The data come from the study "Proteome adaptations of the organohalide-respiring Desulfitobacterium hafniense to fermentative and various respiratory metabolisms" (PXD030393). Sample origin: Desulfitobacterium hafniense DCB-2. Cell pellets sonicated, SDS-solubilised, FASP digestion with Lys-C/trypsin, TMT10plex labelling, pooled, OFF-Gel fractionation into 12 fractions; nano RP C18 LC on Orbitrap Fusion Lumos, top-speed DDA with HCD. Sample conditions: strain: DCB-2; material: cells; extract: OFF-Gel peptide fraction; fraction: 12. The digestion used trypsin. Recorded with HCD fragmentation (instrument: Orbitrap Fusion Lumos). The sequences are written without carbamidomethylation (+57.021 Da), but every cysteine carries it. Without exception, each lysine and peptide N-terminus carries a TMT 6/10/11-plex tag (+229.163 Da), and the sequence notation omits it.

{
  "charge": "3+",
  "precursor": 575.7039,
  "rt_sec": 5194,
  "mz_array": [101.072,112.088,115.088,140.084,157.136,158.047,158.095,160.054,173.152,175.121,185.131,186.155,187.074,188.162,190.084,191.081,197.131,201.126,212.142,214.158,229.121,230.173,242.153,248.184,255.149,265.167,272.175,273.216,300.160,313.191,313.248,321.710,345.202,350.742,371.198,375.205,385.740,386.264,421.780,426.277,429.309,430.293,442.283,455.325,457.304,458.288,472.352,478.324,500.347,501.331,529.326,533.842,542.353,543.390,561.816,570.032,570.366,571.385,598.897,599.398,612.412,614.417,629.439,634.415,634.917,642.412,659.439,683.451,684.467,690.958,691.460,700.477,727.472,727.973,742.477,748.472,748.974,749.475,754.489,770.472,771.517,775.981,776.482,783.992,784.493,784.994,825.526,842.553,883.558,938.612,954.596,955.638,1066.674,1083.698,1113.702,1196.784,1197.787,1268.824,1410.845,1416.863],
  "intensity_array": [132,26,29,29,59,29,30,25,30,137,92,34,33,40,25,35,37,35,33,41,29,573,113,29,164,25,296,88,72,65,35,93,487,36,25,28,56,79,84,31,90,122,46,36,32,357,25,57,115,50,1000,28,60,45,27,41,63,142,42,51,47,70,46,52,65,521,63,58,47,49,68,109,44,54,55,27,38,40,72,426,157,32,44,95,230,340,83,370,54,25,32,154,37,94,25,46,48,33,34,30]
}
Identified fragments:
175.121: y1
272.175: y2
629.439: y3
700.477: y4
350.742: y4^2
771.517: y5
386.264: y5^2
842.553: y6
421.780: y6^2
955.638: y7
478.324: y7^2
1083.698: y8
542.353: y8^2
1196.784: y9
598.897: y9^2
634.415: y10^2
690.958: y11^2
345.202: b1
458.288: b2
529.326: b3
642.412: b4
770.472: b5
883.558: b6
954.596: b7
727.472: b10^2
158.095: y1-17
255.149: y2-17
612.412: y3-17
683.451: y4-17
754.489: y5-17
825.526: y6-17
938.612: y7-17
1066.674: y8-17
533.842: y8-17^2
430.293: a2
501.331: a3
614.417: a4
742.477: a5
570.032: precursor-17^3
157.136: int. IA-28
185.131: int. IA
214.158: int. LQ-28
242.153: int. LQ
313.191: int. ALQ
426.277: int. IALQ
429.309: int. AK
455.325: int. KP
500.347: int. AAK
571.385: int. AAAK
101.072: Imm-Q
112.088: Imm-R-17
230.173: whole tag
570.366: precursor-17^3+i
599.398: y9^2+i
634.917: y10^2+i
691.460: y11^2+i
727.973: b10^2+i
1197.787: y9+i
Top hit: DIALQIAAAKPR
Assignment confidence: 99%
Modifications: only the fixed ones; Formula: C72[13C]8H139N19[15N]2O20; Error: +10.7 ppm; Explained intensity: 78%; Cleavages seen: 11 of 11; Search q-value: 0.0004; Protein match: Elongation factor Ts (tsf, B8FRG4); Species: Desulfitobacterium hafniense; Precursor neutral mass: 1724.090 Da